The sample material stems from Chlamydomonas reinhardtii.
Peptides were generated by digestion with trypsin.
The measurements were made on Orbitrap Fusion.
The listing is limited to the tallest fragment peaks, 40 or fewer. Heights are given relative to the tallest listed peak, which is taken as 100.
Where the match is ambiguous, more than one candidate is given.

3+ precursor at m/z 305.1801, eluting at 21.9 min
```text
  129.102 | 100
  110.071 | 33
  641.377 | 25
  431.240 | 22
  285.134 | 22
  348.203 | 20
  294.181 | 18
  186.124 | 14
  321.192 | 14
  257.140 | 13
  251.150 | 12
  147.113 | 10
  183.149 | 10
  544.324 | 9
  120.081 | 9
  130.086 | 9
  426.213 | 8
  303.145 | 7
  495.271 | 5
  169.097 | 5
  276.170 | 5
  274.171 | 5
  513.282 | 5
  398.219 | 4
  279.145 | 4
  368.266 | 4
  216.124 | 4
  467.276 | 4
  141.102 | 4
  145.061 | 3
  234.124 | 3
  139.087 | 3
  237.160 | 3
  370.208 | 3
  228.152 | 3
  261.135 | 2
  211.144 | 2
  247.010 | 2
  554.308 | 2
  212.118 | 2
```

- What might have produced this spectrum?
  SGKPLHFK (prob. 99%)

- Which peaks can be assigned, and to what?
  m/z 110.071: H immonium
m/z 120.081: F immonium
m/z 129.102: y1-H2O
m/z 130.086: y1-NH3
m/z 145.061: b2
m/z 147.113: y1
m/z 216.124: y3²⁺
m/z 276.170: y2-H2O
m/z 294.181: y2
m/z 321.192: y5²⁺
m/z 348.203: int(PLH)
m/z 370.208: b4
m/z 398.219: int(LHF)
m/z 431.240: y3
m/z 495.271: int(PLHF)
m/z 544.324: y4
m/z 641.377: y5

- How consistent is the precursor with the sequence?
  Taking 305.1800 as the calculated m/z, the error equals +0.4 ppm.

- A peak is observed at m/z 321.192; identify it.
  m/z 321.192 is y5²⁺: the last 5 residues (PLHFK), charge 2+.

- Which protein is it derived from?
  Peptidyl-prolyl cis-trans isomerase (CHLRE_06g284900v5, A8J282), residues 98 to 105 (shared; other genes: 2).